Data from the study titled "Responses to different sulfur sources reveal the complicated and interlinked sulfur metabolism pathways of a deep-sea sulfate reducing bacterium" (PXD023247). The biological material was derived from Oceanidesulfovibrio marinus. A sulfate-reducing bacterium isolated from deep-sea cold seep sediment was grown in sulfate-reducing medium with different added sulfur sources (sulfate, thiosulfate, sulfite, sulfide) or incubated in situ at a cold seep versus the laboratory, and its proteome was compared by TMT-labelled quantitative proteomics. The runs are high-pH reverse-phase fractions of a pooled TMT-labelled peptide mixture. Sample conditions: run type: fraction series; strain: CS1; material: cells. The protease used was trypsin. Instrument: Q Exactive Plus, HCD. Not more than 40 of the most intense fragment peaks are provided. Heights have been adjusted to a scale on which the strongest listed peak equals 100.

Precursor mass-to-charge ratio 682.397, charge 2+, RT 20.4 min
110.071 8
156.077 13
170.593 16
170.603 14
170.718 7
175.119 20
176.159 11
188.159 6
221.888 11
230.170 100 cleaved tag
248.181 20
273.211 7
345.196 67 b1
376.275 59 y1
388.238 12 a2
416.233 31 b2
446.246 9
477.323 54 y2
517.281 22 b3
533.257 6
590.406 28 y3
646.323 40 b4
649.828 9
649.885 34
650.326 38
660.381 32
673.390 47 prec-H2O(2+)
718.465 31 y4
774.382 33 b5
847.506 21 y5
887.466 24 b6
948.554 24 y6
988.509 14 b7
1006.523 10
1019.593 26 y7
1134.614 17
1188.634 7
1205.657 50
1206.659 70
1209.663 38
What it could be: {"(+229.16)-DATEQLTK(+229.16)": "high, 99%"}
Formula: C53[13C]8H104N12[15N]2O20
Calculated mass: 1362.7760 Da
Matched intensity: 58%
Neutral mass: 1362.779 Da